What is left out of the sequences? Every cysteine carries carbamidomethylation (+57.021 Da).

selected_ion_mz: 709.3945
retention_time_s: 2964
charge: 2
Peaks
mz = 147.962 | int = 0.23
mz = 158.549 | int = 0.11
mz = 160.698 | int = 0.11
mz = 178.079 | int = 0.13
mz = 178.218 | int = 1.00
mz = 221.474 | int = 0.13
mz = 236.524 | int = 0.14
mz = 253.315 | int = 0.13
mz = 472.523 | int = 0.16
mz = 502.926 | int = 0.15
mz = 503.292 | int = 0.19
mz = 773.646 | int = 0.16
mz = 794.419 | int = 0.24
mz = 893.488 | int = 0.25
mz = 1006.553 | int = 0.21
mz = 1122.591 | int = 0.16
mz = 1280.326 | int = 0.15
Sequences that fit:
* GPSGLLVYQGK[GG]GK [0.80]
* GPSGLLVYQGKGK[GG] [0.10]
Source protein: NADH-cytochrome b5 reductase 3 (CYB5R3, P00387)
Position in protein: 144-156
Identified fragments, taking the likeliest candidate: y4 at 503.292, y6 at 794.419, y7 at 893.488, y8 at 1006.553

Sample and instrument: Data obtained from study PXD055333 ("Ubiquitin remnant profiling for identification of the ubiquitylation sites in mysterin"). The sample comes from Homo sapiens. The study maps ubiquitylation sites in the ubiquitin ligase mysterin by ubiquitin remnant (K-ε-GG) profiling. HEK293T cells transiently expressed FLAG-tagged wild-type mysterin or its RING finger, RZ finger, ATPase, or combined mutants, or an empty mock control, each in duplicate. Experimental condition: strain: HEK293T; material: cells; genotype: mysterin RING finger and ATPase mutant (H4014N/K2426A/K2775A) overexpression; extract: K-ε-GG ubiquitin remnant peptide enrichment. The sample was digested using trypsin. Instrument: Orbitrap Fusion Lumos, HCD.